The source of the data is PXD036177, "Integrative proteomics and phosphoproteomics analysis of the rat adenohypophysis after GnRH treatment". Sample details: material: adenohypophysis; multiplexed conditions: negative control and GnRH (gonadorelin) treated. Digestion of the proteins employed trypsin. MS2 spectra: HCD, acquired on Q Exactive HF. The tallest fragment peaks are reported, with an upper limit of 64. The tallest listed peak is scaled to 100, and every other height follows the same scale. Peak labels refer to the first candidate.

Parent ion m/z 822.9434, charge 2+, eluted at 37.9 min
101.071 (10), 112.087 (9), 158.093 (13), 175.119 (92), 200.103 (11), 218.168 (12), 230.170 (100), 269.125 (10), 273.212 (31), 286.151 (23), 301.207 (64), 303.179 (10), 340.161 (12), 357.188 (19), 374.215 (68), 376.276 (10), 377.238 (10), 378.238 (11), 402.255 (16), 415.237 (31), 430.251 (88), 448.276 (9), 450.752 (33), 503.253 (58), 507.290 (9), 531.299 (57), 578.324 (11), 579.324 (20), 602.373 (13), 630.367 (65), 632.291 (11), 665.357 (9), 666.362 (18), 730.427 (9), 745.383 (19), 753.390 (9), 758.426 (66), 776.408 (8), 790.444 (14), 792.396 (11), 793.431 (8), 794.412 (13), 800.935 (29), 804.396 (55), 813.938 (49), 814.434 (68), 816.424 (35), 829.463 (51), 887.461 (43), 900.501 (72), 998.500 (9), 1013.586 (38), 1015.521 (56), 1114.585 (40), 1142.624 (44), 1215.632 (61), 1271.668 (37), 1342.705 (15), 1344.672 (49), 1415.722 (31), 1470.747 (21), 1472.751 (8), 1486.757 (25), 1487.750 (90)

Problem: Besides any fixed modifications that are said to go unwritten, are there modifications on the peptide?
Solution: Yes, list a TMT 6/10/11-plex tag on the N-terminus.

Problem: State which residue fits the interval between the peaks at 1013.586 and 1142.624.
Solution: For a gap of 129.038, the match is glutamate (E), with residue mass 129.043.

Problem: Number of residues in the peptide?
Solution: Residues: 13.

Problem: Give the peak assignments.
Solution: immonium Q 101.071 | immonium R-17 112.087 | y1-17 158.093 | y1 175.119 | internal QA 200.103 | whole tag 230.170 | a1 273.212 | y2-17 286.151 | b1 301.207 | y2 303.179 | y3-17 357.188 | y3 374.215 | a2 402.255 | b2 430.251 | y4 503.253 | b3 531.299 | a4 602.373 | b4 630.367 | a5 730.427 | y6 745.383 | b5 758.426 | p-18^2 813.938 | p-17^2 814.434 | y7 816.424 | b6 829.463 | y8 887.461 | b7 900.501 | y9-17 998.500 | b8 1013.586 | y9 1015.521 | y10 1114.585 | b9 1142.624 | y11 1215.632 | b10 1271.668 | b11 1342.705 | y12 1344.672 | b12 1470.747

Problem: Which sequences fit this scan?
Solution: (+229.16)-AETVQAALEEAQR (99%)